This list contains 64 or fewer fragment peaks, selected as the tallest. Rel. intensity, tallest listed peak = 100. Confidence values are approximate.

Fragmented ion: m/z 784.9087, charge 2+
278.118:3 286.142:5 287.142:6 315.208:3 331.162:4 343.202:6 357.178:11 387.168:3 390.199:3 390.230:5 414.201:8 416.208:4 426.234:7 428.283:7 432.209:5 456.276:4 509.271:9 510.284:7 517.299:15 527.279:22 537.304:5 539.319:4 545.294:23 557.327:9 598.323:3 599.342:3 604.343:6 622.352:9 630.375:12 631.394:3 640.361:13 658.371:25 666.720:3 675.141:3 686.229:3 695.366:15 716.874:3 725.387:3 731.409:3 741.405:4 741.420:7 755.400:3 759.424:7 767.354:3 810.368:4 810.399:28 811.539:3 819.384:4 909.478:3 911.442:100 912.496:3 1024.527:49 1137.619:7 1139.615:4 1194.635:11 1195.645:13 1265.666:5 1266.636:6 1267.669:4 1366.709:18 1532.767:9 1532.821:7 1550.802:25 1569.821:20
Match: TTTAGLITN(+0.98)GTFSGVK
Match confidence: firm, 99%
Other contenders: none
Monoisotopic mass: 1567.8094 Da; Precursor error: -4.1 ppm; Intensity explained: 65%; Bond coverage: 11 of 15; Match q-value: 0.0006; Measured neutral mass: 1567.803 Da
Matched peaks:
286.142,b3-18
331.162,TTAG internal
357.178,b4-18
390.230,y4
414.201,b5-18
432.209,b5
517.299,a6
527.279,b6-18
537.304,y5
545.294,b6
640.361,b7-18
658.371,b7
695.366,y7
725.387,y15-18^2
741.420,b8-18
759.424,b8
810.399,y8
911.442,y9
1024.527,y10
1137.619,y11
1194.635,y12
1195.645,y12 iso1
1265.666,y13
1266.636,b13
1366.709,y14

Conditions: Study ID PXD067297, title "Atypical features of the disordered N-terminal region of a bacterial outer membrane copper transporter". Biological source: Caulobacter vibrioides NA1000. Conditions of this sample: strain: NA1000; medium: PYE. The protein sample was treated with trypsin for digestion. The instrument in this experiment was timsTOF Pro.